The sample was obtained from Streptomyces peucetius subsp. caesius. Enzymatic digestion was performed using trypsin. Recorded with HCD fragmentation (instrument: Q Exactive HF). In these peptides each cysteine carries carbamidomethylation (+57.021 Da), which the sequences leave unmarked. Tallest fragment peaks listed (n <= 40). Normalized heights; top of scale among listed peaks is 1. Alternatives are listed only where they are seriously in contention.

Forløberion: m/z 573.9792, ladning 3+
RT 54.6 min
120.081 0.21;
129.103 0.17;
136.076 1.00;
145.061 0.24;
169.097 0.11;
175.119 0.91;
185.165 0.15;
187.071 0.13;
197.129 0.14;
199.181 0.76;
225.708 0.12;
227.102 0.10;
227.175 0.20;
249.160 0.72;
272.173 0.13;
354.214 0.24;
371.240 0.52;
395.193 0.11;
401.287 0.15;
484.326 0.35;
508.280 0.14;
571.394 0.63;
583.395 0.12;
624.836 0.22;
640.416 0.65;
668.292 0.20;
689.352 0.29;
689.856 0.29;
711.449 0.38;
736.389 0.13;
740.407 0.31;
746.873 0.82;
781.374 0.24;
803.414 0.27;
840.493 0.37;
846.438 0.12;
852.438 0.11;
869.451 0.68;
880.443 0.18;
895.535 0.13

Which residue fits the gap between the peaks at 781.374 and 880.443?
Difference 99.069, in line with valine (V) (residue mass 99.068).

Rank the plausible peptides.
{"SGEPPAELVEAGVLPVR": "90%"}

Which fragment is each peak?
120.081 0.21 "?";
129.103 0.17 "?";
136.076 1.00 "?";
145.061 0.24 "b2";
169.097 0.11 "?";
175.119 0.91 "y1";
185.165 0.15 "?";
187.071 0.13 "?";
197.129 0.14 "?";
199.181 0.76 "?";
225.708 0.12 "?";
227.102 0.10 "?";
227.175 0.20 "?";
249.160 0.72 "?";
272.173 0.13 "?";
354.214 0.24 "y3-NH3";
371.240 0.52 "y3";
395.193 0.11 "int(EPPA)";
401.287 0.15 "?";
484.326 0.35 "y4";
508.280 0.14 "int(PPAEL)";
571.394 0.63 "?";
583.395 0.12 "y5";
624.836 0.22 "?";
640.416 0.65 "y6";
668.292 0.20 "b7";
689.352 0.29 "?";
689.856 0.29 "?";
711.449 0.38 "y7";
736.389 0.13 "?";
740.407 0.31 "?";
746.873 0.82 "?";
781.374 0.24 "b8";
803.414 0.27 "?";
840.493 0.37 "y8";
846.438 0.12 "?";
852.438 0.11 "?";
869.451 0.68 "?";
880.443 0.18 "b9";
895.535 0.13 "?"

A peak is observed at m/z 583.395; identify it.
The signal at m/z 583.395 is annotated y5: the last 5 residues (VLPVR), charge 1+.

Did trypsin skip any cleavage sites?
It has none.

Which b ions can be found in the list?
b2, b7, b8 and b9.